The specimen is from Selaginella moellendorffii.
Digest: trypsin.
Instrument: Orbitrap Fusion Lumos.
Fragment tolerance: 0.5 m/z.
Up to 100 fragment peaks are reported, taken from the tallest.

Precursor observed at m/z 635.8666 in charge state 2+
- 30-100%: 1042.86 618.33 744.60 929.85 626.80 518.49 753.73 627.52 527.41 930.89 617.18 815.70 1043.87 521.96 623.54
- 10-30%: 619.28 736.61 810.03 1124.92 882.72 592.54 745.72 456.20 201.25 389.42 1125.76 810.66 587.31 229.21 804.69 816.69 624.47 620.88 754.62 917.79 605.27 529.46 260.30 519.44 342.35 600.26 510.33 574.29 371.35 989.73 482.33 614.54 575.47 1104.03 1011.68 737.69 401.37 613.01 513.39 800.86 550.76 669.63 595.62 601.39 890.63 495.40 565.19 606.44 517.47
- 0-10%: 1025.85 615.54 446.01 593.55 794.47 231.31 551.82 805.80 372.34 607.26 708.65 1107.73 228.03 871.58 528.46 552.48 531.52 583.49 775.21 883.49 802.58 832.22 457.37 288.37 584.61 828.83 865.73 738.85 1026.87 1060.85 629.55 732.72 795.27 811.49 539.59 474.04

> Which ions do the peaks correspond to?
  260.30 y2
  389.42 y3
  518.49 y4
  744.60 y6
  815.70 y7
  929.85 y8
  1042.86 y9
  521.96 y9++
  229.21 b2
  342.35 b3
  527.41 b5
  753.73 b7
  882.72 b8
  1011.68 b9
  1124.92 b10
  614.54 y5-NH3
  623.54 b6-NH3
  736.61 b7-NH3
  865.73 b8-NH3
  1107.73 b10-NH3
  201.25 a2
  626.80 prec-H2O++
  519.44 y4 M+1
  528.46 b5 M+1
  624.47 b6-NH3 M+1
  737.69 b7-NH3 M+1
  745.72 y6 M+1
  754.62 b7 M+1
  816.69 y7 M+1
  930.89 y8 M+1
  1043.87 y9 M+1
  1125.76 b10 M+1

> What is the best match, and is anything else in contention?
DILNALIEEIK 99%